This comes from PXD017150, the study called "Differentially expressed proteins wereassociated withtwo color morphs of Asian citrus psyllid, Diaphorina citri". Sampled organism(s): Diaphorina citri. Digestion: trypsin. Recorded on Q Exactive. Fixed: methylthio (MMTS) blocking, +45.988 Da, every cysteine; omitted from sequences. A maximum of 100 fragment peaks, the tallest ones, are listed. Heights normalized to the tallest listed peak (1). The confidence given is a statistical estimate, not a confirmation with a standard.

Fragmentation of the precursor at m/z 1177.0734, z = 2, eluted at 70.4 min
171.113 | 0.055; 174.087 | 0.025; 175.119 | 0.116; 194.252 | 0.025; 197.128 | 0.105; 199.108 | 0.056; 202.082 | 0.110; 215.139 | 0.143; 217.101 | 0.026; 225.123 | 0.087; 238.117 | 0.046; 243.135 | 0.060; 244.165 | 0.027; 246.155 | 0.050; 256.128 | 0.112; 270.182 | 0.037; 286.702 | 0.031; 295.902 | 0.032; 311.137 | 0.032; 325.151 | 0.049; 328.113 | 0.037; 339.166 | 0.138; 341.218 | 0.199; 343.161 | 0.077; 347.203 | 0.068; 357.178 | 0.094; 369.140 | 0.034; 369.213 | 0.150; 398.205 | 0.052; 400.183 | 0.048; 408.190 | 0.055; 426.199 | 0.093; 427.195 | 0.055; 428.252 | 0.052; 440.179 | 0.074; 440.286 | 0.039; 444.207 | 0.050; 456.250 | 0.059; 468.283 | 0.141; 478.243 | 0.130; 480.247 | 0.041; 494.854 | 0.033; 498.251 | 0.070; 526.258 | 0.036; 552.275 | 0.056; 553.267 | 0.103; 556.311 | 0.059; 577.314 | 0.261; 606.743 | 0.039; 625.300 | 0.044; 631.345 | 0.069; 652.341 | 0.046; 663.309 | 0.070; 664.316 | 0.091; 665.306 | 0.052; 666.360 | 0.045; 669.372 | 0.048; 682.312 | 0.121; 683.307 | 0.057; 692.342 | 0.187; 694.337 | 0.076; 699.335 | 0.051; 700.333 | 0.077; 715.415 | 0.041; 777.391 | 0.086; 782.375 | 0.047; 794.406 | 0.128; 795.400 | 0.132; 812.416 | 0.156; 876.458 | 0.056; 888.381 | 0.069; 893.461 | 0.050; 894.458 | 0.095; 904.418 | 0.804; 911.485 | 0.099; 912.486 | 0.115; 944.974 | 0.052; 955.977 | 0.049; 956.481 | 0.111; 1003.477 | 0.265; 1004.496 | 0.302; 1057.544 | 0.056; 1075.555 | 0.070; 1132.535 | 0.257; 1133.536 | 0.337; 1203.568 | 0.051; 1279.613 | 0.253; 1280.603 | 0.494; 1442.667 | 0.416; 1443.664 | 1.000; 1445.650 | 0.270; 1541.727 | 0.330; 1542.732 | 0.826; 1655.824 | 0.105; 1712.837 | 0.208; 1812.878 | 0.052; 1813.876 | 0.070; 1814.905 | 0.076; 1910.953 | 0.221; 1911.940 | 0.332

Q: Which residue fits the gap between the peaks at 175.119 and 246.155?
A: Measured gap 71.036 versus residue mass 71.037: a match to alanine (A).

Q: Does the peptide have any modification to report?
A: No, there is none to report.

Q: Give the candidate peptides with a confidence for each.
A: EINSPTGIVYFEVPDDVMTAR [0.99]

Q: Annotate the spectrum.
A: 175.119 (y1), 215.139 (a2), 225.123 (b2-H2O), 238.117 (int(PTG-H2O)), 243.135 (b2), 246.155 (y2), 256.128 (int(PTG)), 270.182 (int(GIV)), 328.113 (int(PDD)), 339.166 (b3-H2O), 343.161 (int(SPTG)), 347.203 (y3), 357.178 (b3), 369.213 (int(PTGI)), 400.183 (int(NSPT)), 426.199 (b4-H2O), 444.207 (b4), 468.283 (int(PTGIV)), 478.243 (y4), 577.314 (y5), 631.345 (int(PTGIVY)), 682.312 (b7-NH3), 692.342 (y6), 699.335 (b7), 794.406 (b8-H2O), 795.400 (b8-NH3), 812.416 (b8), 893.461 (b9-H2O), 894.458 (b9-NH3), 904.418 (y8), 911.485 (b9), 912.486 (b9 13C), 1003.477 (y9), 1132.535 (y10), 1133.536 (y10 13C), 1279.613 (y11), 1442.667 (y12), 1541.727 (y13), 1812.878 (y16), 1813.876 (y16 13C)

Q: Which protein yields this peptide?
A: Adenylate kinase isoenzyme 1-like (LOC103520645, A0A1S3DKY6), residues 36 to 56.